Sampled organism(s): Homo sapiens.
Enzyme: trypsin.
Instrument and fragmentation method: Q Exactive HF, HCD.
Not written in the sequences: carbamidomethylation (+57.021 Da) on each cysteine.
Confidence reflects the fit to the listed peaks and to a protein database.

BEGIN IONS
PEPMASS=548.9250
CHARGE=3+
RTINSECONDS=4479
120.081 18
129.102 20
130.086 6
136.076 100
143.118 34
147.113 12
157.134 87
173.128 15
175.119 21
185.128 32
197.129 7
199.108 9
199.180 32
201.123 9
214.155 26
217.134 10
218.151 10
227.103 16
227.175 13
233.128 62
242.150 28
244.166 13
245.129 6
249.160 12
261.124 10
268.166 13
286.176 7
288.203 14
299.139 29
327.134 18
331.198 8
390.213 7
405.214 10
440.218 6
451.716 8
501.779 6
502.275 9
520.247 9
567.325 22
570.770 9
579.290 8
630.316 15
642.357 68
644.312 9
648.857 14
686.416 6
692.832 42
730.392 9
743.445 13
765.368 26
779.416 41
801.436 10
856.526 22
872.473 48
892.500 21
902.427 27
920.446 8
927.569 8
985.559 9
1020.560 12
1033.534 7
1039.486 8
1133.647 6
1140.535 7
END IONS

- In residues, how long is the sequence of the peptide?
  Length: 12 residues.

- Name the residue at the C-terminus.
  Arginine (R).

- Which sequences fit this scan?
  PYPFTHHWQFER
Assignment confidence: 0.90
Close rivals: -

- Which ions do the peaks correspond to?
  immonium F (120.081), immonium Y (136.076), y1 (175.119), a2 (233.128), b2 (261.124), y6^2 (451.716), y7^2 (520.247), y8^2 (570.770), y4 (579.290), y10^2 (692.832), y5 (765.368), y6 (902.427), y7 (1039.486), y8 (1140.535)